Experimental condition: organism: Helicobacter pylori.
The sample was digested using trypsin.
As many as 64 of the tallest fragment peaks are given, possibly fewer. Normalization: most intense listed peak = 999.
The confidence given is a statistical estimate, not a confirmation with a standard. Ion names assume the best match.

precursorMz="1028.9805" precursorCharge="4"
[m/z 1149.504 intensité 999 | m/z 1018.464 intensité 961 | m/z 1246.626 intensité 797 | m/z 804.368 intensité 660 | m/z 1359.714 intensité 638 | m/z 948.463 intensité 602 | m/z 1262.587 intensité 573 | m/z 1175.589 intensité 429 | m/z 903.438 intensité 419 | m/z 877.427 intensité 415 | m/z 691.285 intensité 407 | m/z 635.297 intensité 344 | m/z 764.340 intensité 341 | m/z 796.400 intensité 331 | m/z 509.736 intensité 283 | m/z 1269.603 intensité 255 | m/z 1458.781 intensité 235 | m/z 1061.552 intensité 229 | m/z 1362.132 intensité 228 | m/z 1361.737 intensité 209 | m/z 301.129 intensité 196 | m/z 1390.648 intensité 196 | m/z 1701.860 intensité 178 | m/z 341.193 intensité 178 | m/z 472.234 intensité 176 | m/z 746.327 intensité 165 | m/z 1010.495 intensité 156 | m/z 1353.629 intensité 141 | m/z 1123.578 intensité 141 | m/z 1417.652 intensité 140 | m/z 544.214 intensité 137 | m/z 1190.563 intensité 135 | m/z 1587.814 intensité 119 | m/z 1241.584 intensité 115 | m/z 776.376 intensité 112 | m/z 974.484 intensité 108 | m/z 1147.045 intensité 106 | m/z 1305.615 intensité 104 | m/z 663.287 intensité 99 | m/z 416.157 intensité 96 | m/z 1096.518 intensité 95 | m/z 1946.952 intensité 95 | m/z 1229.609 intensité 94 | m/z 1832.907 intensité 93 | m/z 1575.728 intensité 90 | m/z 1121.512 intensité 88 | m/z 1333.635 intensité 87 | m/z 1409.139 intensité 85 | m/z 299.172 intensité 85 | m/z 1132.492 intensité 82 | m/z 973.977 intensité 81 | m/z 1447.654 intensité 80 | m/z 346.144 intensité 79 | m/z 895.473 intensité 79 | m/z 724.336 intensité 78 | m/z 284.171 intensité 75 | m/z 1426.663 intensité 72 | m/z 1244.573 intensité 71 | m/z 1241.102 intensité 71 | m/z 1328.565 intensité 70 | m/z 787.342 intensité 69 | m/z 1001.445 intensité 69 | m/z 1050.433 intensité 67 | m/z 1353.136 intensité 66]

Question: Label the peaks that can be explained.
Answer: 284.171 (y2+), 341.193 (y3+), 472.234 (y4+), 635.297 (y5+), 764.340 (y6+), 877.427 (y7+), 948.463 (y8+), 1061.552 (y9+), 1175.589 (y10+), 1246.626 (y11+), 1359.714 (y12+), 1458.781 (y13+), 1587.814 (y14+), 1701.860 (y15+), 1832.907 (y16+), 1946.952 (y17+), 973.977 (y17++), 1096.518 (y19++), 1147.045 (y20++), 1190.563 (y21++), 1269.603 (y23++), 1333.635 (y25++), 1362.132 (y26++), 301.129 (b2+), 416.157 (b3+), 544.214 (b4+), 691.285 (b5+), 346.144 (b5++), 804.368 (b6+), 903.438 (b7+), 1018.464 (b8+), 509.736 (b8++), 1149.504 (b9+), 1262.587 (b10+), 1390.648 (b11+), 1447.654 (b12+), 724.336 (b12++), 1575.728 (b14+), 746.327 (y6-H2O+), 1229.609 (y11-NH3+), 1353.136 (y26-H2O++), 1353.629 (y26-NH3++), 1417.652 (y27-NH3++), 787.342 (b6-NH3+), 1001.445 (b8-NH3+), 1244.573 (b10-H2O+), 663.287 (a5+), 776.376 (a6+), 1121.512 (a9+), 299.172 (internal-IQG), 974.484 (y17++ 13C)

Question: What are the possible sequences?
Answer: YHDQFIVDMIQGGAGTSTNMNMNEVIANLALEYMGHK - high, 99%

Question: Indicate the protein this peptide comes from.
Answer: Aspartate ammonia-lyase (AA973_03365, A0A1A9HAR2, Helicobacter pylori), residues 84 to 120 (not unique: other genes encoding it, 1).

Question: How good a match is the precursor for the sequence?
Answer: That is an error of +0.7 ppm, since the calculated m/z is 1028.9798.

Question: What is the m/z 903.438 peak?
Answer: That peak, m/z 903.438, is b7+: the first 7 residues (YHDQFIV), charge 1+.